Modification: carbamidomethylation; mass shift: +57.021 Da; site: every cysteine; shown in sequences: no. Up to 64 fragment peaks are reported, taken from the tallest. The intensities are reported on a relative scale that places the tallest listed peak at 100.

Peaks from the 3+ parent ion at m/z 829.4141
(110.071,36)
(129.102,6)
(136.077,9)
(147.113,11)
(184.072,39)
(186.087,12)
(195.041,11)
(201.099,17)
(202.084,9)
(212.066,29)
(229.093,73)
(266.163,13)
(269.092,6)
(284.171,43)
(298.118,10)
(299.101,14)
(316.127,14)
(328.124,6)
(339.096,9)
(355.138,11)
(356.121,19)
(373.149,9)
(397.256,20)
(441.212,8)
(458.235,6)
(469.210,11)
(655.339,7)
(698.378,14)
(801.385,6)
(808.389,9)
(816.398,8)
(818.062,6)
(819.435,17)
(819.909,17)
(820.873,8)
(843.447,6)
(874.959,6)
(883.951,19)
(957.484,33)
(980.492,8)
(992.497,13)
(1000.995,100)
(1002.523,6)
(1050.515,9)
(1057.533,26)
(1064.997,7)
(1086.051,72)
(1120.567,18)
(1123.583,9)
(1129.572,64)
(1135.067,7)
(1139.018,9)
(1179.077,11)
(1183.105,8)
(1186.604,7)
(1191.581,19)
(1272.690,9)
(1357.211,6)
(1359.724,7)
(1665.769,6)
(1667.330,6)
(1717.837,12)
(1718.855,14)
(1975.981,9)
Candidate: NNSGLSFEELYRNAYTMVLHK
Posterior probability: 0.90
Modified residues: none | Calculated mass: 2485.2060 Da | Mass error: +5.8 ppm | Backbone bonds with an ion: 11 of 20 | Order not shown by the fragments: E9-V18
Peak identities:
(110.071,36) immonium H
(129.102,6) y1-H2O
(136.077,9) immonium Y
(147.113,11) y1
(184.072,39) int NS-H2O
(186.087,12) int NA
(195.041,11) ?
(201.099,17) a2
(202.084,9) int NS
(212.066,29) b2-NH3
(229.093,73) b2
(266.163,13) y2-H2O
(269.092,6) ?
(284.171,43) y2
(298.118,10) b3-H2O
(299.101,14) b3-NH3
(316.127,14) b3
(328.124,6) ?
(339.096,9) ?
(355.138,11) b4-H2O
(356.121,19) b4-NH3
(373.149,9) b4
(397.256,20) y3
(441.212,8) ?
(458.235,6) ?
(469.210,11) b5-NH3
(655.339,7) ?
(698.378,14) ?
(801.385,6) ?
(808.389,9) ?
(816.398,8) ?
(818.062,6) ?
(819.435,17) y13(2+)
(819.909,17) ?
(820.873,8) ?
(843.447,6) ?
(874.959,6) y14-H2O(2+)
(883.951,19) y14(2+)
(957.484,33) y15(2+)
(980.492,8) ?
(992.497,13) y16-NH3(2+)
(1000.995,100) y16(2+)
(1002.523,6) ?
(1050.515,9) ?
(1057.533,26) y17(2+)
(1064.997,7) ?
(1086.051,72) y18(2+)
(1120.567,18) y19-H2O(2+)
(1123.583,9) ?
(1129.572,64) y19(2+)
(1135.067,7) ?
(1139.018,9) ?
(1179.077,11) ?
(1183.105,8) ?
(1186.604,7) y20(2+)
(1191.581,19) ?
(1272.690,9) ?
(1357.211,6) ?
(1359.724,7) ?
(1665.769,6) ?
(1667.330,6) ?
(1717.837,12) ?
(1718.855,14) ?
(1975.981,9) ?

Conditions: The sample under study is from Homo sapiens. Peptides were produced with trypsin as the protease. The fragments were produced by HCD.